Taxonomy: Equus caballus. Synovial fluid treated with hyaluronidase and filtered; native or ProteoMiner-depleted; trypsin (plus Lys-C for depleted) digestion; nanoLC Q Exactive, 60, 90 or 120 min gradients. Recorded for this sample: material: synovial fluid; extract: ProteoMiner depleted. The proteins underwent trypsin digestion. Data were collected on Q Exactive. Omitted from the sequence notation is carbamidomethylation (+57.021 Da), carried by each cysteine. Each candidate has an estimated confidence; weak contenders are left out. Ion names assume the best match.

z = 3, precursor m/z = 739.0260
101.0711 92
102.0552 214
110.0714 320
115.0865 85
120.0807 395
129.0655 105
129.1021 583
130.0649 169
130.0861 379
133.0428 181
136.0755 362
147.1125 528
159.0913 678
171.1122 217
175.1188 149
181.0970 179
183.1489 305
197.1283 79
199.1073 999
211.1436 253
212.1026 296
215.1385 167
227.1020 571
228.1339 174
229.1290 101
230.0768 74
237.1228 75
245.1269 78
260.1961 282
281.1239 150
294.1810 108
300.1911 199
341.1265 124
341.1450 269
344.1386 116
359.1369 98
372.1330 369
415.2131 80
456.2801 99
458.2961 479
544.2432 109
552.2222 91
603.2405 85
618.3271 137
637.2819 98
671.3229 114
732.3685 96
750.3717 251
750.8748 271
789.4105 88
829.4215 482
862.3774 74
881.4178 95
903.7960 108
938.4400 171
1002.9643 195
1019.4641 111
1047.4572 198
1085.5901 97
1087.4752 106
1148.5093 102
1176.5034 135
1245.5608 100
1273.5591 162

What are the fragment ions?
101.0711: immonium Q; 102.0552: immonium E; 120.0807: immonium F; 129.1021: y_1-H2O; 130.0861: y_1-NH3; 133.0428: immonium C(cam); 147.1125: y_1; 159.0913: immonium W; 183.1489: a_2; 211.1436: b_2; 260.1961: y_2; 341.1265: CPT-H2O internal; 341.1450: PEN internal; 359.1369: CPT internal; 372.1330: PNC internal; 415.2131: y_7 2+; 458.2961: y_4; 603.2405: PENFD internal; 618.3271: y_5; 732.3685: y_6; 750.3717: y_12 2+; 750.8748: y_12 2+ isotope; 829.4215: y_7; 881.4178: y_14 2+; 938.4400: y_15 2+; 1002.9643: y_16 2+

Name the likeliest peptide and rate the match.
- LPENFDAREQWPNCPTIK | 99%

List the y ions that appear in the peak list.
y1, y2, y4, y5, y6, y7, y12, y14, y15 and y16.

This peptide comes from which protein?
Cathepsin B (CTSB, A0A3Q2LB56), residues 124 to 141.

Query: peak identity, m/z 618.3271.
m/z 618.3271 is y_5: the last 5 residues (CPTIK), charge 1+.

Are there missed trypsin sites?
1 altogether: after R8.